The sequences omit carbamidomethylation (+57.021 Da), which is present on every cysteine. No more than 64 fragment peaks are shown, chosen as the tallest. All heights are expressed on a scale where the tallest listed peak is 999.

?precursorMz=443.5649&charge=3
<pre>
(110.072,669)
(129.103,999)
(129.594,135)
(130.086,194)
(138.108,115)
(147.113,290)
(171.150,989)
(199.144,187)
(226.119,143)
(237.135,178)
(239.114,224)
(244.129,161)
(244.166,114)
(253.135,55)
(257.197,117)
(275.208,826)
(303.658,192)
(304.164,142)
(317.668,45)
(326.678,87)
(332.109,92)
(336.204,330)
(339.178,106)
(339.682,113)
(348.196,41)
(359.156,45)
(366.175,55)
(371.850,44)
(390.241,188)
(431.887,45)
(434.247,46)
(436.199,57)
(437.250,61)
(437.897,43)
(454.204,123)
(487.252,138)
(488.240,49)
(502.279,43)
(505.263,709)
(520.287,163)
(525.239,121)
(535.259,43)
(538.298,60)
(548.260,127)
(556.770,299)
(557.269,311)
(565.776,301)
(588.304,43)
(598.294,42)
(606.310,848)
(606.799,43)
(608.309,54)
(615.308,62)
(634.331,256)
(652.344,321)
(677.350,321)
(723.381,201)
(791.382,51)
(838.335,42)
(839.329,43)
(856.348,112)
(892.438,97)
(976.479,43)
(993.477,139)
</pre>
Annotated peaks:
- y1, 147.113
- y2, 275.208
- y2 2+, 138.108
- y3, 390.241
- y4, 505.263
- y4 2+, 253.135
- y5, 606.310
- y5 2+, 303.658
- y6, 677.350
- y6 2+, 339.178
- y7, 791.382
- y8, 892.438
- y9, 993.477
- y10 2+, 565.776
- y11 2+, 615.308
- b2, 199.144
- b3, 336.204
- b4, 437.250
- b5, 538.298
- b6, 652.344
- b6 2+, 326.678
- b7, 723.381
- y1-H2O, 129.103
- y1-NH3, 130.086
- y2-H2O, 257.197
- y2-NH3 2+, 129.594
- y4-H2O, 487.252
- y4-NH3, 488.240
- y4-H2O 2+, 244.129
- y5-H2O, 588.304
- y10-H2O 2+, 556.770
- y10-NH3 2+, 557.269
- y11-NH3 2+, 606.799
- b5-H2O, 520.287
- b6-H2O, 634.331
- b6-H2O 2+, 317.668
- a2, 171.150
- p-NH3 3+, 437.897
- VH internal, 237.135
- HT internal, 239.114
- TDD internal, 332.109
- DDK internal, 359.156
- HTTN internal, 454.204
- immonium H, 110.072
Peptide call: VVHTTNATDDKK (prob. 0.99)
Modified residues: none
Monoisotopic mass: 1327.6732 Da
Error: -0.2 ppm
Explained intensity: 88%
Cleavages seen: 11 of 11
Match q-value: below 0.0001
Organism: Nasonia vitripennis
Observed mass: 1327.673 Da
Residues the ladder does not order: none

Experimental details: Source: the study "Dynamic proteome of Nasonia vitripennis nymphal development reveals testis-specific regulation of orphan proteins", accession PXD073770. The biological source of the sample is Nasonia vitripennis. Enzymatic digestion was performed using trypsin. Recorded on Q Exactive HF.